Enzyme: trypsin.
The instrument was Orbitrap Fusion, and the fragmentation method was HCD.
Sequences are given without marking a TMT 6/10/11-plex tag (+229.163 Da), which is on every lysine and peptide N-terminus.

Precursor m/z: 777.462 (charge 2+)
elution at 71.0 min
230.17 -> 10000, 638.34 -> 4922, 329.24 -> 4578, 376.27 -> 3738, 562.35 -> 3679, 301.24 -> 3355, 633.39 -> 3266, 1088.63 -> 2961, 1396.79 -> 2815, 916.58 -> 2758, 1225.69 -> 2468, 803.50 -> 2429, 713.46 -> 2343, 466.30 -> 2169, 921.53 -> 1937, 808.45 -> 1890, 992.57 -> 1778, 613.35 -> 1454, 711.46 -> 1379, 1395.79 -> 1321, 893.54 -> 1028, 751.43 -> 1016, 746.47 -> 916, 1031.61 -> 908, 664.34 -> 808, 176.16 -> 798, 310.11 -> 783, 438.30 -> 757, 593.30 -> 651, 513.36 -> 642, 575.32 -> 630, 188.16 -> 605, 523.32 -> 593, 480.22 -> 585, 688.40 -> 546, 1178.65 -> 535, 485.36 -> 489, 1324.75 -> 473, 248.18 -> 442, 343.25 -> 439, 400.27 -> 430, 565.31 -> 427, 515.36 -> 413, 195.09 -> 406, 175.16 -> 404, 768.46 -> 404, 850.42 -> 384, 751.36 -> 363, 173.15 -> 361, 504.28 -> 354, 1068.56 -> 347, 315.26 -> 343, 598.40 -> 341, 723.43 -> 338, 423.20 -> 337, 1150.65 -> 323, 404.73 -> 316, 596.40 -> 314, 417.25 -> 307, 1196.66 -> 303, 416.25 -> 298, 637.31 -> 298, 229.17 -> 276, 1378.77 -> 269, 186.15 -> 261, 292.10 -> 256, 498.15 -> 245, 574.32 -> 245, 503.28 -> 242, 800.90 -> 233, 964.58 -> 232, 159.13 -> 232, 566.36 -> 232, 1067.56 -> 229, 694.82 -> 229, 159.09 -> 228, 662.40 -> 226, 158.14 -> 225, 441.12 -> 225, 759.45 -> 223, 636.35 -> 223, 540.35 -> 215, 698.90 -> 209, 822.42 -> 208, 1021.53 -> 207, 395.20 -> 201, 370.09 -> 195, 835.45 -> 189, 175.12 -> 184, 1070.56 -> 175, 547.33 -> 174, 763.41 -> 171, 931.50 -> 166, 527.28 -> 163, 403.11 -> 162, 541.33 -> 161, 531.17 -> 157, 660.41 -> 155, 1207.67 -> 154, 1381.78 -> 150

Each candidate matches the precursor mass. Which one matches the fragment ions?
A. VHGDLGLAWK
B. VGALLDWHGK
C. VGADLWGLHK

A: VHGDLGLAWK. The counts of b and y ions that match are 20 for A, 5 for B and 5 for C.

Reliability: 0.99
Peak assignments:
159.09  immonium W
195.09  internal-HG
230.17  intact tag
301.24  a1
310.11  internal-HGD
329.24  b1
376.27  y1
404.73  b6^2
423.20  internal-HGDL
438.30  a2
466.30  b2
523.32  b3
562.35  y2
613.35  y9^2
633.39  y3
638.34  b4
723.43  a5
746.47  y4
751.43  b5
768.46  precursor-18^2
803.50  y5
808.45  b6
893.54  a7
916.58  y6
921.53  b7
964.58  a8
992.57  b8
1031.61  y7
1088.63  y8
1150.65  a9
1178.65  b9
1207.67  y9-18
1225.69  y9